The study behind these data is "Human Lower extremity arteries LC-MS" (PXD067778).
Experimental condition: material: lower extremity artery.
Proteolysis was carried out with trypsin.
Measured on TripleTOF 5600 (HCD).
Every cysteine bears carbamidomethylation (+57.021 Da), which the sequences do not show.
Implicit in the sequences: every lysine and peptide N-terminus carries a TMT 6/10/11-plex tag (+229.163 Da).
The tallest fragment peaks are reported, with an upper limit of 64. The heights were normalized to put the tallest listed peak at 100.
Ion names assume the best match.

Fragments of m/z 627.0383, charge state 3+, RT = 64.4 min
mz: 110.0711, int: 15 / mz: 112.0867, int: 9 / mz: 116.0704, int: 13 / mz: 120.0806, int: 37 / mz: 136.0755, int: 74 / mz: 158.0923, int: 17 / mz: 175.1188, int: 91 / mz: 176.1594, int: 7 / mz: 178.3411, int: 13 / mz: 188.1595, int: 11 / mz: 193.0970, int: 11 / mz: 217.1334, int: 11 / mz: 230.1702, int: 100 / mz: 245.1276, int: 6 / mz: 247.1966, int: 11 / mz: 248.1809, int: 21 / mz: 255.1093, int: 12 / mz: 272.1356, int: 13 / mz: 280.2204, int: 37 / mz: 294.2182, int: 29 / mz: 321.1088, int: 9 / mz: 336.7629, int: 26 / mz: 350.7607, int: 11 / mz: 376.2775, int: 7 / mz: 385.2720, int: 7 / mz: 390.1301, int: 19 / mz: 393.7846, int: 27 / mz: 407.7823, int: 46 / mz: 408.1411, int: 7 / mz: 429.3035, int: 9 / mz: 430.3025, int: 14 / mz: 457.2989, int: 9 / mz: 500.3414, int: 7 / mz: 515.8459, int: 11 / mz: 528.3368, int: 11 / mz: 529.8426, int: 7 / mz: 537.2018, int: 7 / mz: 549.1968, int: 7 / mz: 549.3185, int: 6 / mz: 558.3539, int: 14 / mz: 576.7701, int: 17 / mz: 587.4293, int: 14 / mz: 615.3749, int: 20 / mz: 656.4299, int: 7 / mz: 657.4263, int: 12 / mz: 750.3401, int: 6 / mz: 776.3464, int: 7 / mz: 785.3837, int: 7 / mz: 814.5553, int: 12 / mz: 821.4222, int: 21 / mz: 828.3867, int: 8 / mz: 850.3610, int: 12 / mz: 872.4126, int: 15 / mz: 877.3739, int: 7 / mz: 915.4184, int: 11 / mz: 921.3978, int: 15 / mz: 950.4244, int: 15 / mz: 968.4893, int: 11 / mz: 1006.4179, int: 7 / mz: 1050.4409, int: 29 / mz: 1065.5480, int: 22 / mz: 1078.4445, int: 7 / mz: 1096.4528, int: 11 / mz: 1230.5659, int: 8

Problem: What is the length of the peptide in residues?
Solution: Number of residues: 12.

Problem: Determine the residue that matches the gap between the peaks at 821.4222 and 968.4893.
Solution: The match is phenylalanine (F): gap 147.0671, residue mass 147.0684.

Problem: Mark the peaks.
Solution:
y1 +R 175.12
y4 +FLN 549.32
y7 +GNT 821.42
y8 +F 968.49
y9 +P 1065.55
b1 +K 587.43
b1(2+) 294.22
b2(2+) +L 350.76
b3 +N 814.56
b3(2+) 407.78
b5(2+) +PF 529.84
b6(2+) +G 558.35
b7(2+) +N 615.37
y1-NH3 158.09
y2-NH3 272.14
immonium R-NH3 112.09
immonium F 120.08
tag ion 230.17

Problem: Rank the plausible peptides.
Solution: KLNPFGNTFLNR
Estimated confidence: 0.99

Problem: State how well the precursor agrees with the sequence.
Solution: The m/z calculates to 627.0367, so the error is +2.6 ppm.